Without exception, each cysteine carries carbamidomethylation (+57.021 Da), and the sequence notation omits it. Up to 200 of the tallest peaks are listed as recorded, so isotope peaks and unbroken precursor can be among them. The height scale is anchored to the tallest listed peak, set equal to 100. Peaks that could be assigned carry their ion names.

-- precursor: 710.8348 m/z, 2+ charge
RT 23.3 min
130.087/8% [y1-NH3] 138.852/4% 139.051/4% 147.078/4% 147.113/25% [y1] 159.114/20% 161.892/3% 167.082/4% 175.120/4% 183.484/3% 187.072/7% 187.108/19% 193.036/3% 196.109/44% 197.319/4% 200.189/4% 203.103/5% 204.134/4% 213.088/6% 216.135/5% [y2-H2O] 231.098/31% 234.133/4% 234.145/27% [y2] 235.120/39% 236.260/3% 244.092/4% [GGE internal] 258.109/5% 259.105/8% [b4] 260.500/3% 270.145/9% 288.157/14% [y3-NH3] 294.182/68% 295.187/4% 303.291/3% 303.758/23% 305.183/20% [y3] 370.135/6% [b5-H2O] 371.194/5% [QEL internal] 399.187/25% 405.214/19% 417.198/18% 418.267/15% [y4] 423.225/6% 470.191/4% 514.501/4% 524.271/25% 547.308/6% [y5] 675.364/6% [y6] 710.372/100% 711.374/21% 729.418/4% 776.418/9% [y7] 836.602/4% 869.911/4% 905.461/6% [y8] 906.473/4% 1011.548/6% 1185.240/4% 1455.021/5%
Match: GSGGEQETQELASK
Match confidence: very strong, 99%
Elemental formula: C56H93N17O26; Monoisotopic mass: 1419.6478 Da; Mass error: +5.1 ppm; Share of listed intensity explained: 22%; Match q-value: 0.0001; From protein: Purine rich element binding protein B (PURB, A0A9L0SWZ6); Location: 112-125; Neutral mass: 1419.655 Da; Residues the ladder does not order: G1-G4, E5-Q6

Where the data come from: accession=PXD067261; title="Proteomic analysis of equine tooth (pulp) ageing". The sample comes from Equus caballus. Experimental condition: material: dental pulp of cheek tooth; extract: guanidine hydrochloride extract. Proteins were proteolysed with trypsin. The measurements were made on Q Exactive HF.